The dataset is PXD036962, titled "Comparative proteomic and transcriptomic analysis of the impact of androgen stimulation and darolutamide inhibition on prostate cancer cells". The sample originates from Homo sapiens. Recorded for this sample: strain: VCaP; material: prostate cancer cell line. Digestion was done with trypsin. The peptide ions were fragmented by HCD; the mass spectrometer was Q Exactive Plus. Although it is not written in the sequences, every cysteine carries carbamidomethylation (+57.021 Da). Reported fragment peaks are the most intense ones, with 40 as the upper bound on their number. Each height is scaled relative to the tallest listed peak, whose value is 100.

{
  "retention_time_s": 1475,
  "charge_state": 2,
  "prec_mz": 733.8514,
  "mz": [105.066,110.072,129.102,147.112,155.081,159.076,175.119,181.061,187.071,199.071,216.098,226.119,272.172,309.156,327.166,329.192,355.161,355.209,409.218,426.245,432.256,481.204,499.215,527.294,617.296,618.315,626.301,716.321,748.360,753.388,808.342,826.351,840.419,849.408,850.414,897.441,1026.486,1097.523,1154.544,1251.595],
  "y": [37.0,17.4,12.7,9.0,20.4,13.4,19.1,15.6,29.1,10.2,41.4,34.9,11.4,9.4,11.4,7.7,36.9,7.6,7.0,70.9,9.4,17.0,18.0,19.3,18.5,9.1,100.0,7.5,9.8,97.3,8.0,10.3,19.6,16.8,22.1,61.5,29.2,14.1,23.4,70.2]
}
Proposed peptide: SQPGAEGSPETPPGR
Assignment confidence: secure, 99%
Lower-ranked matches: -
Theoretical neutral mass: 1465.6797 Da
Error: +5.8 ppm
Share of listed intensity explained: 76%
Measured neutral mass: 1465.688 Da
Order not shown by the fragments: S1-Q2, P9-E10, P13-G14
Identified fragments:
* 175.119 = y1
* 329.192 = y3
* 426.245 = y4
* 527.294 = y5
* 753.388 = y7
* 840.419 = y8
* 897.441 = y9
* 1026.486 = y10
* 1097.523 = y11
* 1154.544 = y12
* 1251.595 = y13
* 626.301 = y13²⁺
* 216.098 = b2
* 409.218 = y4-NH3
* 617.296 = y13-H2O²⁺
* 199.071 = b2-NH3
* 155.081 = PG internal
* 159.076 = EG-CO internal
* 187.071 = EG internal
* 226.119 = QP internal
* 355.161 = PGAE internal
* 499.215 = PGAEGS internal